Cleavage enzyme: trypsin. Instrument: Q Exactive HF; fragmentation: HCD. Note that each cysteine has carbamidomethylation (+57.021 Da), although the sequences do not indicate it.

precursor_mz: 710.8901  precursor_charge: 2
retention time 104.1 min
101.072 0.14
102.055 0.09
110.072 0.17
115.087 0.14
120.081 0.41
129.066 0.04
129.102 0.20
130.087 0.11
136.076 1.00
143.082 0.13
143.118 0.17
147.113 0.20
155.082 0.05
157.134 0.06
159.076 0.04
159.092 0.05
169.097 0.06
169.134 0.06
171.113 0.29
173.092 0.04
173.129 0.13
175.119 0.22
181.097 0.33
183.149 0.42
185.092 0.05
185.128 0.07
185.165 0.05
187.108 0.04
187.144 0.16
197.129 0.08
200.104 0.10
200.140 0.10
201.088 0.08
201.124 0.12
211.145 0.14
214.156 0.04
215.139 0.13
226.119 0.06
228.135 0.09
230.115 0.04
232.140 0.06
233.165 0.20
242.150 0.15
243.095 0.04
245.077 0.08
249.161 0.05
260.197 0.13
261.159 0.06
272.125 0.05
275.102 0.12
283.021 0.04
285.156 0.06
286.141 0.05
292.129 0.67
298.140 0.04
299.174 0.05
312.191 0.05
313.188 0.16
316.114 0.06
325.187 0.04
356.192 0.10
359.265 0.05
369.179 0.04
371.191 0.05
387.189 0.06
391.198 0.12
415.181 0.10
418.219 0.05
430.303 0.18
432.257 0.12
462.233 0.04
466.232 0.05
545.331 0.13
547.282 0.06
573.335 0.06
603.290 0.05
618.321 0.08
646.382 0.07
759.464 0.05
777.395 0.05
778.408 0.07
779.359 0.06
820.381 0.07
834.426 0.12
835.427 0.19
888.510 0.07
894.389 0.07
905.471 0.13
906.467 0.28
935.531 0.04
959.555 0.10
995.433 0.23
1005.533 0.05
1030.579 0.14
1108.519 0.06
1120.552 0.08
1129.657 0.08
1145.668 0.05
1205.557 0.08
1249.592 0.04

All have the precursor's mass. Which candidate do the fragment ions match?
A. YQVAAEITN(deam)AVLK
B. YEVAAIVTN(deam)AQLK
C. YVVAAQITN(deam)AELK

It is A, YQVAAEITN(deam)AVLK. b and y ions matched to peaks: 13 for A, 2 for B and 2 for C.

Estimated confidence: high
Ion assignments: Y immonium at 136.076, b2 at 292.129, y1 at 147.113, y1-H2O at 129.102, y4 at 430.303, int(VAA) at 242.150, y10 at 1030.579, Q immonium at 101.072, y5 at 545.331, y2 at 260.197, b2-NH3 at 275.102, b3 at 391.198, y1-NH3 at 130.087, E immonium at 102.055, y11 at 1129.657, y6 at 646.382, y8 at 888.510, int(TN(deam)AV) at 387.189, y3 at 359.265, int(VAAE) at 371.191, y7 at 759.464, int(AAE) at 272.125, int(QVA) at 299.174, int(N(deam)AV) at 286.141, b4 at 462.233